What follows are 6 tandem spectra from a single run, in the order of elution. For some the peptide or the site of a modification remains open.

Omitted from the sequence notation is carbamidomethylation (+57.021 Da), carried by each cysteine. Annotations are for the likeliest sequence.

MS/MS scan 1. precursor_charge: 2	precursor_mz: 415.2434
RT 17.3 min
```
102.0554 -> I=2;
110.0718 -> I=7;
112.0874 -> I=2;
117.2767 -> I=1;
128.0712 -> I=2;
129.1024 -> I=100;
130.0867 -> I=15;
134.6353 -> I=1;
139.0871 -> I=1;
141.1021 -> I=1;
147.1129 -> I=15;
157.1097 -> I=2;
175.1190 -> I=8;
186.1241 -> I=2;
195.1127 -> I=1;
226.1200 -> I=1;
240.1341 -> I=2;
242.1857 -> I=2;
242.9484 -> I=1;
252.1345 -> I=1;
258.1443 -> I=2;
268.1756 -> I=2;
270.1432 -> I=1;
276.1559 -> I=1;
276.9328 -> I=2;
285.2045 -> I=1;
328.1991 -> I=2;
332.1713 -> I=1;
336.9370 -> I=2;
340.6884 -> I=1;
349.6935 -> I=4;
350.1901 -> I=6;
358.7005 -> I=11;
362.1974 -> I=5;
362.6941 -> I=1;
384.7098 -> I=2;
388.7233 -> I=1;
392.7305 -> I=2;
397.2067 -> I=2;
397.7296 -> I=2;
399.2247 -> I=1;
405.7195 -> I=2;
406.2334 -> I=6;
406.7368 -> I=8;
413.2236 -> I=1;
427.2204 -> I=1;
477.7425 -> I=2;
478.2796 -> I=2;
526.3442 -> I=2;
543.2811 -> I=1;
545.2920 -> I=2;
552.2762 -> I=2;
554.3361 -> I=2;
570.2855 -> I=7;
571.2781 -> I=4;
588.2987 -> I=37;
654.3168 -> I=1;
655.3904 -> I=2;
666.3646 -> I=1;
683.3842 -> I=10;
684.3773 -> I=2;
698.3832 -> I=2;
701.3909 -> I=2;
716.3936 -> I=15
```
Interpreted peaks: y_1 = 147.1129, y_2 = 276.1559, y_6 = 588.2987, y_7 = 701.3909, b_2 = 242.1857, b_6 = 554.3361, b_7 = 683.3842, y_1-H2O = 129.1024, y_1-NH3 = 130.0867, y_2-H2O = 258.1443, y_6-H2O = 570.2855, y_6-NH3 = 571.2781, precursor-H2O^2 = 406.2334, precursor-NH3^2 = 406.7368, GAP internal = 226.1200, immonium E = 102.0554
Sequence: KLGAPSEK
Match probability: 0.80
Other candidates: KEKPAEK [0.10]

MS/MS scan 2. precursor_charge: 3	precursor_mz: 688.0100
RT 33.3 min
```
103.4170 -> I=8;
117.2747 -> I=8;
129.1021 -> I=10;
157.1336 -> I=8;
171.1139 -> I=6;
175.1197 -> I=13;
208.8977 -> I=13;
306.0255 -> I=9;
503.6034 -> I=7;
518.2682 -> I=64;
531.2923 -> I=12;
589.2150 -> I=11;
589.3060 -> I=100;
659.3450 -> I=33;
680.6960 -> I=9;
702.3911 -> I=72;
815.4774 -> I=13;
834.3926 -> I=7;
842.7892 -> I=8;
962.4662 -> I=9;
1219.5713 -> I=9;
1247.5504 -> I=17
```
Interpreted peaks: y_1 = 175.1197, y_5 = 518.2682, y_6 = 589.3060, y_7 = 702.3911, y_8 = 815.4774, b_5 = 531.2923, b_6 = 659.3450, b_11 = 1247.5504
Sequence: SRTSVQTEDDQLIAGQSAR
Match probability: 0.90

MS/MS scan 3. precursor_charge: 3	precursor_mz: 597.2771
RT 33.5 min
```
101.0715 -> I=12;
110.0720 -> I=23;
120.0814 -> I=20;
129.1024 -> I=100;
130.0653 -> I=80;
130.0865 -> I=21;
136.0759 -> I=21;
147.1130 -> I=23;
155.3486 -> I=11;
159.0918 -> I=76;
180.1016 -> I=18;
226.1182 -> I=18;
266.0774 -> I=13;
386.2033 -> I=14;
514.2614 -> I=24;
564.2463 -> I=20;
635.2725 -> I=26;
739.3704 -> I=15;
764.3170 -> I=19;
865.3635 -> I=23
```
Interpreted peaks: y_1 = 147.1130, y_4 = 564.2463, y_5 = 635.2725, y_6 = 764.3170, y_7 = 865.3635, b_5 = 514.2614, b_8 = 739.3704, y_1-H2O = 129.1024, y_1-NH3 = 130.0865, y_3-H2O = 386.2033, PGA internal = 226.1182, immonium Q = 101.0715, immonium W = 159.0918
Sequence: GNDKVPGAWTEACEQK
Match probability: 0.90

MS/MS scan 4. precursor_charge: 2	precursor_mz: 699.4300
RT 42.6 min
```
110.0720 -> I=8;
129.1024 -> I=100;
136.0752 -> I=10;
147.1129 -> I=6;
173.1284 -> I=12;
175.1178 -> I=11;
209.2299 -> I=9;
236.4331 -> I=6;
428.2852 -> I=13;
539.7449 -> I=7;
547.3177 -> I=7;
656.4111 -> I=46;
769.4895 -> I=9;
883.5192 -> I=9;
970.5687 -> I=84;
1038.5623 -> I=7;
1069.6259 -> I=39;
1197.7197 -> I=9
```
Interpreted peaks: y_1 = 175.1178, y_6 = 656.4111, y_7 = 769.4895, y_8 = 883.5192, y_9 = 970.5687, y_10 = 1069.6259, y_11 = 1197.7197, b_4 = 428.2852, b_11-NH3^2 = 547.3177, a_2 = 173.1284
Sequence: SLKVSNIPVTAIR
Match probability: 0.99

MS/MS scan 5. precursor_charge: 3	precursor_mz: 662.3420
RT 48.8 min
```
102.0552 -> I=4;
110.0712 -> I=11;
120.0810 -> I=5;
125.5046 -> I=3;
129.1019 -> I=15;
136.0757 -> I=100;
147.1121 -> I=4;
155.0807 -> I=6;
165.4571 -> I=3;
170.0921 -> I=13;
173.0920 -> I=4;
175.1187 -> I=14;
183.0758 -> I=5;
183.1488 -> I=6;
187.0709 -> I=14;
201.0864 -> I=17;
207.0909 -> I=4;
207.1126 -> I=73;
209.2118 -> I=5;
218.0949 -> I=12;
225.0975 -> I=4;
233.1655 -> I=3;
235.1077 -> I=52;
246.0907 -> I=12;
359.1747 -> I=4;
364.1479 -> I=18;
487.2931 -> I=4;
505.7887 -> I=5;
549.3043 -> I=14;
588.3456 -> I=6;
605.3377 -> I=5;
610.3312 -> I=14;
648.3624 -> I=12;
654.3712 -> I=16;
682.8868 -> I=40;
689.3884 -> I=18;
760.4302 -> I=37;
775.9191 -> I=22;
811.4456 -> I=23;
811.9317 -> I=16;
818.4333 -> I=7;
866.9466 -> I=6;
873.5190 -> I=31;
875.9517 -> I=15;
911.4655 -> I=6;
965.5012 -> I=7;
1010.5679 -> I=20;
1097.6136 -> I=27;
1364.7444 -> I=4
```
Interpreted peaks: y_1 = 175.1187, y_4 = 487.2931, y_5 = 588.3456, y_6 = 689.3884, y_7 = 760.4302, y_8 = 873.5190, y_9 = 1010.5679, y_9^2 = 505.7887, y_10 = 1097.6136, y_10^2 = 549.3043, y_12^2 = 654.3712, y_13 = 1364.7444, y_13^2 = 682.8868, y_15^2 = 775.9191, y_16^2 = 811.4456, y_17^2 = 875.9517, y_18^2 = 911.4655, b_2 = 235.1077, b_3 = 364.1479, y_17-H2O^2 = 866.9466, a_2 = 207.1126, GP internal = 155.0807, AT internal = 173.0920, AE-H2O internal = 183.0758, GE internal = 187.0709, AE internal = 201.0864, SH internal = 225.0975, immonium E = 102.0552, immonium H = 110.0712, immonium Y = 136.0757
Sequence: YAEAGEGPISHLATTALQR
Match probability: 0.99

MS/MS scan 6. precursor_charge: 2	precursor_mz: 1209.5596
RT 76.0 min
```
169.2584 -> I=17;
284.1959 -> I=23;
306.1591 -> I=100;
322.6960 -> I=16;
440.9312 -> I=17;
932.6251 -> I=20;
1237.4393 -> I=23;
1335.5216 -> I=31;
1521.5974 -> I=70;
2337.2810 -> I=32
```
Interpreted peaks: y_2 = 306.1591, y_10 = 1335.5216, y_11 = 1521.5974, b_3 = 284.1959
Sequence: IGILDQSAVWVDEMNYYDMR
Match probability: 0.60

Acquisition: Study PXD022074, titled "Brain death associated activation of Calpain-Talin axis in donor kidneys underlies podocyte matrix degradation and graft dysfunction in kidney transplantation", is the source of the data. The sample originates from Homo sapiens. Sample details: run type: fraction series; material: kidney cortex biopsy, pooled; fraction: gel slice 08. The protease here was trypsin. What were the spectra measured on? Q Exactive HF.